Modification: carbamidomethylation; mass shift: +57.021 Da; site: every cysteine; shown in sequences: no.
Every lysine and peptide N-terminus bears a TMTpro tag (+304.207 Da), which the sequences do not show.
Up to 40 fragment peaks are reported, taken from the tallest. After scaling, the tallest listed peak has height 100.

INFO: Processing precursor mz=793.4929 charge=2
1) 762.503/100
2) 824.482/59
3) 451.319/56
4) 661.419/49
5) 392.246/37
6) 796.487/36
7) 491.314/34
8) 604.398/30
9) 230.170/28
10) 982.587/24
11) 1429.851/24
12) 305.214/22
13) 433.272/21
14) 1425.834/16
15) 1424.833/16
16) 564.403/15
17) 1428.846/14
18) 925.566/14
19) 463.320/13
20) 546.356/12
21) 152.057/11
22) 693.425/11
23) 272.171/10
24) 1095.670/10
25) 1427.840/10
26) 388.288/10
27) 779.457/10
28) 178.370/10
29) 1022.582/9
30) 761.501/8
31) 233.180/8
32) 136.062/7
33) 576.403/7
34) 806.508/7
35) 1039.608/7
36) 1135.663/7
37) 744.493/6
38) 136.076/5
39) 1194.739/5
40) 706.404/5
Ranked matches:
* SVLGYPTLK | near certain, 99%
Mods: only the fixed ones
Chemical formula: C62[13C]14H126N12[15N]4O19
Share of listed intensity explained: 68%
Cleavages seen: 7 of 8
Protein match: Protein disulfide-isomerase A2 (Pdia2, D3Z6P0)
Precursor neutral mass: 1584.971 Da
Order not shown by the fragments: P6-T7
Peak annotations:
762.503 y4
824.482 b5
451.319 y1
661.419 b4
392.246 b1
796.487 a5
491.314 b2
604.398 b3
982.587 y6
305.214 intact tag
564.403 y2
925.566 y5
463.320 a2
1095.670 y7
1022.582 b7
576.403 a3
1135.663 b8
744.493 y4-H2O
136.076 immonium Y
1194.739 y8

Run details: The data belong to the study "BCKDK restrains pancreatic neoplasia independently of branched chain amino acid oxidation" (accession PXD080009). The sample originates from Mus musculus. Conditions of this sample: material: pancreas tissue; extract: phosphopeptide enrichment (Fe-NTA). Enzyme: trypsin. These are HCD spectra acquired on Orbitrap Fusion Lumos.